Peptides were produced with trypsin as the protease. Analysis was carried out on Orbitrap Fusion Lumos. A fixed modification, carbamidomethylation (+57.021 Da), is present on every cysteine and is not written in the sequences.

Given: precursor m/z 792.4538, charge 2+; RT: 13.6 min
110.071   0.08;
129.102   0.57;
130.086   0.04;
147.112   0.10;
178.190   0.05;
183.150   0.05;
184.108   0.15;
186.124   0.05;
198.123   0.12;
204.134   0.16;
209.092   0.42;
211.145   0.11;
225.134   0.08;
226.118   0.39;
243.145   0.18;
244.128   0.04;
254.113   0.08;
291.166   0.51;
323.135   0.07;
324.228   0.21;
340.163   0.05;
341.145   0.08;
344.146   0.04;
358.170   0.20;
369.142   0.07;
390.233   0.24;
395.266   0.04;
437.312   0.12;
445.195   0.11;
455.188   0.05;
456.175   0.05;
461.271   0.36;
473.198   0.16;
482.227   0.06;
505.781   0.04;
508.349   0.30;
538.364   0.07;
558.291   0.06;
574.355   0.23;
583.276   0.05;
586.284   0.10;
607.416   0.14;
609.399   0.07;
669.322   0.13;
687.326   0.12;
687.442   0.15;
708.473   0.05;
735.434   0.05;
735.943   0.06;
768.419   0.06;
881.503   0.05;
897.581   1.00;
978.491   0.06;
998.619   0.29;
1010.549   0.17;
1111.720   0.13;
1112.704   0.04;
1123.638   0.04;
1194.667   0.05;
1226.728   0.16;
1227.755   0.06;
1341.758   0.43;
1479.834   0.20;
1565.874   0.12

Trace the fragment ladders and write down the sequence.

The precursor sits at m/z 792.4538 with charge 2+, so the neutral mass is 1582.893 Da.

With water plus a proton (19.018) as the starting point, the y ladder from the C-terminus reads:
y1 147.112: +128.094 = K
y2 204.134: +57.022 = G
y3 291.166: +87.032 = S
y4 390.233: +99.067 = V
y5 461.271: +71.038 = A
y6 574.355: +113.084 = L/I
y7 687.442: +113.087 = L/I
y9 897.581: +210.139 = perhaps L/I + P (order unknown)
y10 998.619: +101.038 = T
y11 1111.720: +113.101 = L/I
y12 1226.728: +115.008 = D
y13 1341.758: +115.030 = D
Beyond the last y ion, up to the whole peptide (MH+): 242.14 = perhaps E + L/I, or K + N (order unknown)

b series, reading in from the N-terminus, initial value a proton (1.007):
b2 243.145: +242.138 = perhaps E + L/I, or K + N (order unknown)
b3 358.170: +115.025 = D
b4 473.198: +115.028 = D
b5 586.284: +113.086 = L/I
b6 687.326: +101.042 = T
b? 1010.549: +323.223 = an open gap
b? 1123.638: +113.089 = L/I
b? 1194.667: +71.029 = A

Reading, N- to C-terminus: [242.138]DDLT[210.139]LLAVSGK (unresolved stretches are given as masses). Any L could be I.

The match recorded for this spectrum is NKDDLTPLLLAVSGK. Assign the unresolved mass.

242.138 Da is NK, whose residues add up to 242.138.
210.139 Da is PL, whose residues add up to 210.137.
Peptide mass: 1582.893 Da (calculated).

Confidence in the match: 99%
Peak labels:
- 147.11: y1
- 204.13: y2
- 291.17: y3
- 390.23: y4
- 461.27: y5
- 574.36: y6
- 687.44: y7
- 897.58: y9
- 998.62: y10
- 1111.72: y11
- 1226.73: y12
- 1341.76: y13
- 735.43: y14²⁺
- 243.15: b2
- 358.17: b3
- 473.20: b4
- 586.28: b5
- 687.33: b6
- 1010.55: b9
- 505.78: b9²⁺
- 1123.64: b10
- 1194.67: b11
- 129.10: y1-H2O
- 130.09: y1-NH3
- 186.12: y2-H2O
- 225.13: b2-H2O
- 226.12: b2-NH3
- 340.16: b3-H2O
- 341.15: b3-NH3
- 455.19: b4-H2O
- 456.18: b4-NH3
- 669.32: b6-H2O
- 558.29: a5
- 183.15: int. PL-CO
- 211.15: int. PL
- 244.13: int. KD
- 324.23: int. PLL
- 344.15: int. DDL
- 437.31: int. PLLL
- 445.20: int. DDLT
- 508.35: int. PLLLA
- 607.42: int. PLLLAV
- 735.94: y14²⁺ M+1